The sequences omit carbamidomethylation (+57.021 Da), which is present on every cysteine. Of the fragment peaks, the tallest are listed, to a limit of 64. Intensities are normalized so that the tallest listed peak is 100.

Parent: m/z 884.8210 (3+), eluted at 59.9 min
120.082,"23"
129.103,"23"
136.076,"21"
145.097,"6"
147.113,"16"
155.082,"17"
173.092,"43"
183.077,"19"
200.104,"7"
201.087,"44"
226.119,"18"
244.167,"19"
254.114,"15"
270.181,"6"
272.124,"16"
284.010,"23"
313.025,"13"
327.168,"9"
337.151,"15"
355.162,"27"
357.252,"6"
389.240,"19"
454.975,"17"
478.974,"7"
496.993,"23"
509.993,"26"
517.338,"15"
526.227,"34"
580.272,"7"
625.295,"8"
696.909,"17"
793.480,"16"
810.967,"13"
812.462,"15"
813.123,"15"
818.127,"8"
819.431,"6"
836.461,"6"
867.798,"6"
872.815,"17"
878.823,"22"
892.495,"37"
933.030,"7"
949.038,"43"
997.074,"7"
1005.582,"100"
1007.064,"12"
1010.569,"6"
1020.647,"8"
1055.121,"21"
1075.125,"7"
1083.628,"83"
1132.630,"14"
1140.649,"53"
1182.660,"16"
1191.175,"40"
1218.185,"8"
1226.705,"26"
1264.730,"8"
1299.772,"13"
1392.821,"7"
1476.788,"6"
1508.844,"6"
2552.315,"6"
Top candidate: EAATNGVLLYLDKEDKVYLKLEK, 99%
Mods: none; Formula: C121H198N28O38; Calculated monoisotopic mass: 2651.4422 Da; Precursor mass error: -0.4 ppm; Intensity explained: 70%; Protein match: Cerebellin-4 (CBLN4, Q9NTU7); Precursor neutral mass: 2651.441 Da; Order not fixed by the main ion series: E1-A2, L11-D12, E14-D15, K16-V17, Y18-L19, L21-E22
Assignments: 147.113 = y1+; 389.240 = y3+; 517.338 = y4+; 793.480 = y6+; 1020.647 = y8+; 1264.730 = y10+; 1392.821 = y11+; 696.909 = y11++; 810.967 = y13++; 892.495 = y14++; 949.038 = y15++; 1005.582 = y16++; 1055.121 = y17++; 1083.628 = y18++; 1140.649 = y19++; 1191.175 = y20++; 1226.705 = y21++; 818.127 = y21+++; 201.087 = b2+; 272.124 = b3+; 129.103 = y1-H2O+; 997.074 = y16-NH3++; 1075.125 = y18-NH3++; 1182.660 = y20-NH3++; 1218.185 = y21-NH3++; 183.077 = b2-H2O+; 254.114 = b3-H2O+; 355.162 = b4-H2O+; 526.227 = b6-H2O+; 625.295 = b7-H2O+; 173.092 = a2+; 878.823 = precursor-H2O+++; 270.181 = int. GVL; 136.076 = imm Y

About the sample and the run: Sampled organism(s): Homo sapiens. The protease used was trypsin. Fragmentation method: HCD.